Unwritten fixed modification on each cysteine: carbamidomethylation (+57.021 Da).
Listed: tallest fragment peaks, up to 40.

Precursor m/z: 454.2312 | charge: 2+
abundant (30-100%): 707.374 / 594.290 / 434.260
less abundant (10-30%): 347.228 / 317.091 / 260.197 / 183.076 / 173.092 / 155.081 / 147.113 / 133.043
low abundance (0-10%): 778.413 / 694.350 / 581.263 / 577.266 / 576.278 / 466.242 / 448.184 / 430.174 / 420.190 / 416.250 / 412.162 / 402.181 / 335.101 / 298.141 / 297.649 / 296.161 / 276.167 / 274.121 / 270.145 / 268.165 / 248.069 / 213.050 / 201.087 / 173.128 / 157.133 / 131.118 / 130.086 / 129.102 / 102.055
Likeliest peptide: EAICSSLK
Match confidence: firm, 99%
Mods: only the fixed ones | Formula: C37H66N10O14S | Theoretical neutral mass: 906.4481 Da | Bonds covered: 7 of 7 | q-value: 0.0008 | Measured neutral mass: 906.448 Da
Fragment assignments:
  102.055 a1
  129.102 y1-H2O
  130.086 y1-NH3
  133.043 immonium C(cam)
  147.113 y1
  173.092 a2
  183.076 b2-H2O
  201.087 b2
  248.069 int CS
  260.197 y2
  274.121 int IC
  296.161 b3-H2O
  297.649 y5++
  317.091 int CSS-H2O
  335.101 int CSS
  347.228 y3
  416.250 y4-H2O
  434.260 y4
  448.184 int ICSS
  576.278 y5-H2O
  577.266 y5-NH3
  594.290 y5
  707.374 y6
  778.413 y7

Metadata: Proteolytic enzyme: trypsin. The peptides were measured on Orbitrap Fusion Lumos.